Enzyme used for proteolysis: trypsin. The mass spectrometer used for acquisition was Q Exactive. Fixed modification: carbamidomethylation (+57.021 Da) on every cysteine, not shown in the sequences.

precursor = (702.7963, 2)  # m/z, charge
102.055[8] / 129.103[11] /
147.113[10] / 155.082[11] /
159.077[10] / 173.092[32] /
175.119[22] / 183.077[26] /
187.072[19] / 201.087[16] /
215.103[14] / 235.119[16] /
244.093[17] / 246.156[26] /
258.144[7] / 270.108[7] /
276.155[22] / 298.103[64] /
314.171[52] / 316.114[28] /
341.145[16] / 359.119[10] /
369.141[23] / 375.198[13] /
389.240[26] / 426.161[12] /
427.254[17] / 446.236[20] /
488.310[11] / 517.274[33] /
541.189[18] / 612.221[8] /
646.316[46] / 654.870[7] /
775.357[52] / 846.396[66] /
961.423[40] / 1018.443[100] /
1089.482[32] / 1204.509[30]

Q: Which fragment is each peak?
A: 175.119 = y1, 246.156 = y2, 375.198 = y3, 446.236 = y4, 517.274 = y5, 646.316 = y6, 775.357 = y7, 846.396 = y8, 961.423 = y9, 1018.443 = y10, 1089.482 = y11, 1204.509 = y12, 201.087 = b2, 316.114 = b3, 183.077 = b2-H2O, 298.103 = b3-H2O, 369.141 = b4-H2O, 426.161 = b5-H2O, 541.189 = b6-H2O, 612.221 = b7-H2O, 102.055 = a1, 173.092 = a2, 159.077 = internal-AD-CO, 187.072 = internal-AD, 244.093 = internal-DAG, 359.119 = internal-DAGD

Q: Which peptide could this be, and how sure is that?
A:
- EADAGDAEEAAEAR (prob. 99%)

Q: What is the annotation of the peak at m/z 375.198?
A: m/z 375.198 is y3: the last 3 residues (EAR), charge 1+.

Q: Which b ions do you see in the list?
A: b2 and b3.